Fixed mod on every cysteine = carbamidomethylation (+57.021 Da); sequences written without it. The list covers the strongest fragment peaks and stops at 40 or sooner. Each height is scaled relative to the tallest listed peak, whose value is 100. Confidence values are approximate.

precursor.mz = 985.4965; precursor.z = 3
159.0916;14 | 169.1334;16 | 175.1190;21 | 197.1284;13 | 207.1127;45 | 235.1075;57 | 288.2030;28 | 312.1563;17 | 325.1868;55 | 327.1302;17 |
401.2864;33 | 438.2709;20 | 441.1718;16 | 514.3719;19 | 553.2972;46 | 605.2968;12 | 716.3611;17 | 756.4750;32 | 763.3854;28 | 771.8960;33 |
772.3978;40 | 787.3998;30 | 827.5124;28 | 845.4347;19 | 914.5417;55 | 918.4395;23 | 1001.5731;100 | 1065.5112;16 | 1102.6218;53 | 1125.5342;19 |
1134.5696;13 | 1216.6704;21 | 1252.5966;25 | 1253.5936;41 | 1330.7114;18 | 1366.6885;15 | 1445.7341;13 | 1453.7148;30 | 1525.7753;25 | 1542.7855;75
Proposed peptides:
1) SFIPVQLDYAMFPDNNTSSANQIILR, 70%
2) SFIPVQLDYAMFPDNNTSSANQIIIR, 25%
The sequence fits with Ile and with Leu.
Precursor neutral mass: 2953.468 Da
Fragment assignments under the best match:
m/z 169.1334: internal PV-CO
m/z 175.1190: y(1)
m/z 197.1284: internal PV
m/z 207.1127: a(2)
m/z 235.1075: b(2)
m/z 288.2030: y(2)
m/z 325.1868: internal PVQ
m/z 327.1302: internal PDN
m/z 401.2864: y(3)
m/z 438.2709: internal IPVQ
m/z 441.1718: internal PDNN
m/z 514.3719: y(4)
m/z 553.2972: internal PVQLD
m/z 716.3611: internal PVQLDY
m/z 756.4750: y(6)
m/z 763.3854: y(14)-NH3++
m/z 771.8960: y(14)++
m/z 772.3978: y(14)++ isotope
m/z 827.5124: y(7)
m/z 845.4347: y(15)++
m/z 914.5417: y(8)
m/z 1001.5731: y(9)
m/z 1102.6218: y(10)
m/z 1216.6704: y(11)
m/z 1330.7114: y(12)
m/z 1445.7341: y(13)
m/z 1542.7855: y(14)

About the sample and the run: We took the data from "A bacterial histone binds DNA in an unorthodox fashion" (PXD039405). The protein sample was treated with trypsin for digestion. The fragments were produced by HCD.